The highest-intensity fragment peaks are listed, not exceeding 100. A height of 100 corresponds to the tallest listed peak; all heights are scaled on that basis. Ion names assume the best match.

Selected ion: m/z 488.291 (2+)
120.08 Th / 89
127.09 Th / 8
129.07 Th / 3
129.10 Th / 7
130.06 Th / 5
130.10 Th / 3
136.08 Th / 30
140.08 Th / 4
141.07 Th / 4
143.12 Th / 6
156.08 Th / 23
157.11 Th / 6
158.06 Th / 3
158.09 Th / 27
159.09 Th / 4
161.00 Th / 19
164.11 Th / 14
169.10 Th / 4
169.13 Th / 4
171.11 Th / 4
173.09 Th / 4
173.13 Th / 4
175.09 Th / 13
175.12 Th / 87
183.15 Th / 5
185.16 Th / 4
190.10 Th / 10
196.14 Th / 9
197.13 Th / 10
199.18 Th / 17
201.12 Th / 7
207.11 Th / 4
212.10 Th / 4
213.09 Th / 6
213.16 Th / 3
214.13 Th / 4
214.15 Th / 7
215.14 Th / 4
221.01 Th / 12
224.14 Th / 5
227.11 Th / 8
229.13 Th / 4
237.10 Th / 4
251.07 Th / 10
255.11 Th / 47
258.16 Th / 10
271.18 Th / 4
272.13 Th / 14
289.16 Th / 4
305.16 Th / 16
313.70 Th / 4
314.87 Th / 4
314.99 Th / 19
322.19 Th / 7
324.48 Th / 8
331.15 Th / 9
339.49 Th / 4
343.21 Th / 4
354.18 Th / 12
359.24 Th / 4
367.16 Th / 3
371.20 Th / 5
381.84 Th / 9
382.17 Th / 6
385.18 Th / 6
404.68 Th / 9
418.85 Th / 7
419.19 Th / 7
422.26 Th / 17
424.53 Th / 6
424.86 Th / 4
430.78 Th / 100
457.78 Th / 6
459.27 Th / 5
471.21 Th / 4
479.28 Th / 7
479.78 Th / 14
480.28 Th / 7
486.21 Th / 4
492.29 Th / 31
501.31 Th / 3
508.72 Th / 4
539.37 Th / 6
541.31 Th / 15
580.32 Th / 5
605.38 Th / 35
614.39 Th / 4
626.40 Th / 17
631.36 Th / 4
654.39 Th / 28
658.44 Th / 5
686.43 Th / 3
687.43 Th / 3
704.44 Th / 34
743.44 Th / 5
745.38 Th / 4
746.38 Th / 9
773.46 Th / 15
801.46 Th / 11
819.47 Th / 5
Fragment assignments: y1 +R at 175.12, y2 +F at 322.19, y4 +GL at 492.29, y5 +L at 605.38, y6 +V at 704.44, y7^2 +R at 430.78, b2 +DR at 272.13, b3 +V at 371.20, b5 +LG at 541.31, b6 +L at 654.39, b7 +F at 801.46, y1-18 at 157.11, y1-17 at 158.09, y2-17 at 305.16, y7-17^2 at 422.26, b2-17 at 255.11, b3-17 at 354.18, a3 at 343.21, a6 at 626.40, a7 at 773.46, precursor-18^2 at 479.28, precursor-17^2 at 479.78, LG-28 internal at 143.12, LG internal at 171.11, VL-28 internal at 185.16, VL internal at 213.16, Imm-F at 120.08
Putative peptide: DRVLGLFR
Confidence: high
Monoisotopic mass: 974.5661 Da; Intensity explained: 57%; Cleavages seen: 7 of 7; Precursor neutral mass: 974.567 Da; Residues whose order the peaks leave open: none

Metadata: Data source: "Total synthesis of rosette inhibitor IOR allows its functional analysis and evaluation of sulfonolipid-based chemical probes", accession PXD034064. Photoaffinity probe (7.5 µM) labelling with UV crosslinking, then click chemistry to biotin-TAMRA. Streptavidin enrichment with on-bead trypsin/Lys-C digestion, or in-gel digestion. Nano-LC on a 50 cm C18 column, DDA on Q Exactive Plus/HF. Enzyme used for proteolysis: trypsin.